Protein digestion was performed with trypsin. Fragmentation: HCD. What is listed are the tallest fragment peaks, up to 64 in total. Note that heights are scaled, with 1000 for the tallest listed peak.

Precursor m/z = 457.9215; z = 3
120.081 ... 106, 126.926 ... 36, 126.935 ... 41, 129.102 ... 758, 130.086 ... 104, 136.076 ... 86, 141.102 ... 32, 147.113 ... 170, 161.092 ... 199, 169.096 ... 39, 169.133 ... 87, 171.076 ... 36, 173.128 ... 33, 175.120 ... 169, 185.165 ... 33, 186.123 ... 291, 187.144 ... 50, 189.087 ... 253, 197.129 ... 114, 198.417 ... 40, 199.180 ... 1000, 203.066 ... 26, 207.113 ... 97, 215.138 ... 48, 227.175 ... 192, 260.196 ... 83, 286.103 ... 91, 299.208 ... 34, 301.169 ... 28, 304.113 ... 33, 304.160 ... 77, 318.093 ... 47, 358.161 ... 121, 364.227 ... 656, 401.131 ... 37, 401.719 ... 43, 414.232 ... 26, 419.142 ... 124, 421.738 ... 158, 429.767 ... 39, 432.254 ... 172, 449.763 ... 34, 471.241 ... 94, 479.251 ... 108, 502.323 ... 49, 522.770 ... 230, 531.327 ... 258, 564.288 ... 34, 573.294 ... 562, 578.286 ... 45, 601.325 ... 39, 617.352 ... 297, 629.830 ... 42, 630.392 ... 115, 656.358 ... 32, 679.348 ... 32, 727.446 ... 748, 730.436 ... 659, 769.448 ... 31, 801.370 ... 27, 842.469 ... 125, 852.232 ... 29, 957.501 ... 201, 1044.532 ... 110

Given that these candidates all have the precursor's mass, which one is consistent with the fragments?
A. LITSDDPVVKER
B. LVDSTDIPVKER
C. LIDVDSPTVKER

Which one? A, LITSDDPVVKER.

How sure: very strong, 99%
Interpreted peaks: y1 175.120 | y2 304.160 | y3 432.254 | y4 531.327 | y5 630.392 | y6 727.446 | y6(2+) 364.227 | y7 842.469 | y7(2+) 421.738 | y8 957.501 | y8(2+) 479.251 | y9 1044.532 | y9(2+) 522.770 | y10(2+) 573.294 | y11(2+) 629.830 | b2 227.175 | y10-H2O(2+) 564.288 | a2 199.180 | int(TS-CO) 161.092 | int(PV-CO) 169.133 | int(TS-H2O) 171.076 | int(IT-CO) 187.144 | int(TS) 189.087 | int(PV) 197.129 | int(SD) 203.066 | int(IT) 215.138 | int(TSD-H2O) 286.103 | int(TSD) 304.113 | int(SDD) 318.093 | int(TSDD) 419.142